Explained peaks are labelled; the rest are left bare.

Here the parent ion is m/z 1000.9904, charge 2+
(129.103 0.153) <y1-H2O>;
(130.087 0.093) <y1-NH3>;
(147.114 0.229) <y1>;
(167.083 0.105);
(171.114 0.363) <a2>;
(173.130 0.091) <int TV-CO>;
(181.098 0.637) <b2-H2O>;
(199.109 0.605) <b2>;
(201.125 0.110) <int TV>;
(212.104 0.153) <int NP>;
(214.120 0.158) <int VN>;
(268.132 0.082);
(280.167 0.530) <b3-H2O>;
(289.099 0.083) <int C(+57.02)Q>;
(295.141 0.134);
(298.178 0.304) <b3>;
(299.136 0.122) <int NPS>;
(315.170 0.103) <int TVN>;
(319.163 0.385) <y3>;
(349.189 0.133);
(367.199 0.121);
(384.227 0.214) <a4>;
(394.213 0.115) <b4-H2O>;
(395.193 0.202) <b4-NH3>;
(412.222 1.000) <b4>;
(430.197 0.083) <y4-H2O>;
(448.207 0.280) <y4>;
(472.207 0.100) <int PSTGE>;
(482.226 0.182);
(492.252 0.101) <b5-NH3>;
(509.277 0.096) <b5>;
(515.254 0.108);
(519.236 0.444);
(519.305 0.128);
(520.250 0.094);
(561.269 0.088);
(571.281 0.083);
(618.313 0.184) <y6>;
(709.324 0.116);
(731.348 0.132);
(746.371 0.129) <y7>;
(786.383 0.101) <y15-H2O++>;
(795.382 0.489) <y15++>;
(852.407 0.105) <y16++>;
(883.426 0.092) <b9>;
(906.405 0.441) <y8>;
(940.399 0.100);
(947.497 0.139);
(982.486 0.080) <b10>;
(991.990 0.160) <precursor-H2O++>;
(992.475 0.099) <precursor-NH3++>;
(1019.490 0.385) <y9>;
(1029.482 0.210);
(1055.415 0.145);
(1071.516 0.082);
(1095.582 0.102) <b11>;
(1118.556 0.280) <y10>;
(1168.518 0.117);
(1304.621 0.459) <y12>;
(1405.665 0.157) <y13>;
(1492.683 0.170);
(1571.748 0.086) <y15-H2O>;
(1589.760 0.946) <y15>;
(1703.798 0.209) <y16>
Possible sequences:
  PTVNPSTGEVIC(+57.02)QVAEGDK: 99%
Theoretical neutral mass: 1999.9521 Da; Intensity explained: 79%; From protein: Aldehyde dehydrogenase, mitochondrial (ALDH2, P05091); Organism: Homo sapiens; Neutral mass: 1999.966 Da; Residues whose order the peaks leave open: P1-T2, G8-E9, V14-A15, G17-D18

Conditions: The sample is from Homo sapiens. Conditions of this sample: method: Q Exactive, LC-MS/MS. Fragmentation technique: HCD.